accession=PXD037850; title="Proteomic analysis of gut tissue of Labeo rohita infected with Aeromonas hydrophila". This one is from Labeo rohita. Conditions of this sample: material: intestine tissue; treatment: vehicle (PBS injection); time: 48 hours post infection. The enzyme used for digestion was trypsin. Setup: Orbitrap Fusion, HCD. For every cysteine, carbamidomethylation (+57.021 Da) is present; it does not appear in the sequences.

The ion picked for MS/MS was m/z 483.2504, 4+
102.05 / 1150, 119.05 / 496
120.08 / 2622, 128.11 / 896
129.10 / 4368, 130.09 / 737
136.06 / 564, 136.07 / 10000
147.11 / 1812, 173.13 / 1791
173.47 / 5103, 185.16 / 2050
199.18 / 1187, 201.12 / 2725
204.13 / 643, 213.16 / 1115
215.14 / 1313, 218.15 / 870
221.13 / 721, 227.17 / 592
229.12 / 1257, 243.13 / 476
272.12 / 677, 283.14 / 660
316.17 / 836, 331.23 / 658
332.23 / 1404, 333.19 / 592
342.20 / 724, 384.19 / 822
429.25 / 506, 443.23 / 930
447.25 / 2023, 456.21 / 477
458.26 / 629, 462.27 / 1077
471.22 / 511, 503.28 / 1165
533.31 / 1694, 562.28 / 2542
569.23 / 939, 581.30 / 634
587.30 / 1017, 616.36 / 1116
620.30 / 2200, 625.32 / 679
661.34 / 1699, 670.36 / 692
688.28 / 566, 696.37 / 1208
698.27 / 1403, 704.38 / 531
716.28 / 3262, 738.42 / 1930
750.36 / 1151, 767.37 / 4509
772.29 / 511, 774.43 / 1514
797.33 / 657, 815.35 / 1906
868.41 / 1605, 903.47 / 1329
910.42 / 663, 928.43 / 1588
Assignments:
ion	m/z
y1+	147.11
y3+	332.23
y4+	447.25
y5+	562.28
y6+	661.34
y7+	774.43
y8+	903.47
b6+	716.28
b7+	815.35
b8+	928.43
y1-H2O+	129.10
y1-NH3+	130.09
y8-H2O++	443.23
b5-H2O+	569.23
b6-H2O+	698.27
b7-H2O+	797.33
b8-H2O+	910.42
b8-NH3++	456.21
a1+	102.05
a6+	688.28
internal-EVL	342.20
Top candidate: EERGDEVLVELVDN[+0.9840]GKK
ID confidence: near certain, 99%
Modified residues: deamidation on N14
Theoretical neutral mass: 1928.9691 Da
Matched intensity: 34%
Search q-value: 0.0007
Protein's organism: Labeo rohita
Observed mass: 1928.972 Da
Order taken from the database: E1-E6, G15-K16